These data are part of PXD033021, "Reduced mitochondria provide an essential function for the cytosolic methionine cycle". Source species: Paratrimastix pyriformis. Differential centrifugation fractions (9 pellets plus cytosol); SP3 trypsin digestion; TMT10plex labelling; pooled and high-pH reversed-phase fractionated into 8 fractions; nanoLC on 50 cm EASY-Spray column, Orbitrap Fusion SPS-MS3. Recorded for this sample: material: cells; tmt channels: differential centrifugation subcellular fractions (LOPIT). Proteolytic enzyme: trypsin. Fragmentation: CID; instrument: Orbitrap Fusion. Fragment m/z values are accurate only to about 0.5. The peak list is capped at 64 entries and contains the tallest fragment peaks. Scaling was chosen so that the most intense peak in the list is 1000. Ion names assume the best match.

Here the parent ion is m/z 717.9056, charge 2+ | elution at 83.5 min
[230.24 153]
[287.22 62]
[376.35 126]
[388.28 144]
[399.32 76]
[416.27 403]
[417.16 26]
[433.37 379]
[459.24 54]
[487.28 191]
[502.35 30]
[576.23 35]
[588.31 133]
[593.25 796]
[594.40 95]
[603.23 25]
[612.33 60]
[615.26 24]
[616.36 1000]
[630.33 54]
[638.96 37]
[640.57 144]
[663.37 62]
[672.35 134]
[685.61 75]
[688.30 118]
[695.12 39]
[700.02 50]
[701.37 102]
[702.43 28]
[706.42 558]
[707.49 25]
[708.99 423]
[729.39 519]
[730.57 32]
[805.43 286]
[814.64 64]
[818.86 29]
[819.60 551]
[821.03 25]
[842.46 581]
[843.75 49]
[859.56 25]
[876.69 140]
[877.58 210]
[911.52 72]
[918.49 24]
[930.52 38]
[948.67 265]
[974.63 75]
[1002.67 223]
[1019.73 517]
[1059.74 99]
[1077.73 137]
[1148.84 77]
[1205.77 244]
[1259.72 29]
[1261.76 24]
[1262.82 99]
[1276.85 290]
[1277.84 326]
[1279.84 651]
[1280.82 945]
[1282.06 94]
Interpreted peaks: 287.22 is b1; 376.35 is y1; 388.28 is a2; 399.32 is b2-17; 416.27 is b2; 417.16 is b2 isotope; 433.37 is y2; 459.24 is a3; 487.28 is b3; 576.23 is y3-17; 588.31 is a4; 593.25 is y3; 594.40 is y3 isotope; 616.36 is b4; 701.37 is a5; 706.42 is y4; 707.49 is y4 isotope; 708.99 is prec-18^2+; 729.39 is b5; 730.57 is b5 isotope; 819.60 is y5; 842.46 is b6; 930.52 is y6-18; 948.67 is y6; 974.63 is a7; 1002.67 is b7 or y7-17; 1019.73 is y7; 1059.74 is b8; 1148.84 is y8
Likeliest peptide: [TMT6plex]-GQ[Deamidated]AELLC[Carbamidomethyl]GK[TMT6plex]
Estimated confidence: 99%
PTMs: a TMT 6/10/11-plex tag on the N-terminus, deamidation on Q2, carbamidomethylation on C7 and a TMT 6/10/11-plex tag on K9 | Formula: C56[13C]8H109N13[15N]2O19S | Theoretical neutral mass: 1433.7954 Da | Precursor mass error: +0.9 ppm | Matched intensity: 61% | Backbone bonds with an ion: 8 of 8 | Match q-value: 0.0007 | From protein: 60S acidic ribosomal protein P0 (PAPYR_723, A0ABQ8UW67) | Location: 53-61 | Protein's organism: Paratrimastix pyriformis